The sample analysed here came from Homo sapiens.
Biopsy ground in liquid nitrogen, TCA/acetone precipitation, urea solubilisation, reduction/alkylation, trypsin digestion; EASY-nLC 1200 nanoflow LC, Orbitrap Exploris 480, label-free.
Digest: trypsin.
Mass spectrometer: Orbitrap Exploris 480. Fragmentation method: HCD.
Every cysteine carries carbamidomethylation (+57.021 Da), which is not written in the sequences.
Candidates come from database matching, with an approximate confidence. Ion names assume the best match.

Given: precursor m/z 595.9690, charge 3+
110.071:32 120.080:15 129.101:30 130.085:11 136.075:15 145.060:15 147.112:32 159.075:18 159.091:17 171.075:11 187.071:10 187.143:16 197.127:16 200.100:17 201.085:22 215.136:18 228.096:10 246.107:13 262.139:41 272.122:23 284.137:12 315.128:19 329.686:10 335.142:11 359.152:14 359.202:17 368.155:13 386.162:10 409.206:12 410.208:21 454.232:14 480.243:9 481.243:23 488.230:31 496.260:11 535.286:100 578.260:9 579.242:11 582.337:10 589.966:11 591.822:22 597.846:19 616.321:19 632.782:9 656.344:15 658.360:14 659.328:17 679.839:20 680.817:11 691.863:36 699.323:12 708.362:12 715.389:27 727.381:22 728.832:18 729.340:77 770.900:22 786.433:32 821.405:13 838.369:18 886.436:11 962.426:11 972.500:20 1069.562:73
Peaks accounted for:
| m/z | ion |
|---|---|
| 147.112 | y(1) |
| 262.139 | y(2) |
| 488.230 | y(4) |
| 616.321 | y(5) |
| 715.389 | y(6) |
| 786.433 | y(7) |
| 972.500 | y(8) |
| 1069.562 | y(9) |
| 535.286 | y(9)++ |
| 591.822 | y(10)++ |
| 656.344 | y(11)++ |
| 691.863 | y(12)++ |
| 727.381 | y(13)++ |
| 770.900 | y(14)++ |
| 145.060 | b(2) |
| 246.107 | b(3) |
| 129.101 | y(1)-H2O |
| 130.085 | y(1)-NH3 |
| 228.096 | b(3)-H2O |
| 315.128 | b(4)-H2O |
| 386.162 | b(5)-H2O |
| 699.323 | b(8)-H2O |
| 589.966 | precursor-H2O+++ |
| 159.075 | int. GT |
| 201.085 | int. AE |
| 272.122 | int. AAE |
| 284.137 | int. PW |
| 359.152 | int. SAAE |
| 582.337 | int. PWAVK |
| 159.091 | imm(W) |
First choice: SGTSAAELPWAVKPEDK
Probability: 99%
Mods: none
Source protein: Epidermal growth factor receptor substrate 15 (EPS15, P42566)
Position in protein: 113-129
Organism: Homo sapiens
Observed mass: 1784.885 Da
Specificity: one end was not made by the enzyme
Order not shown by the fragments: S1-G2, P14-E15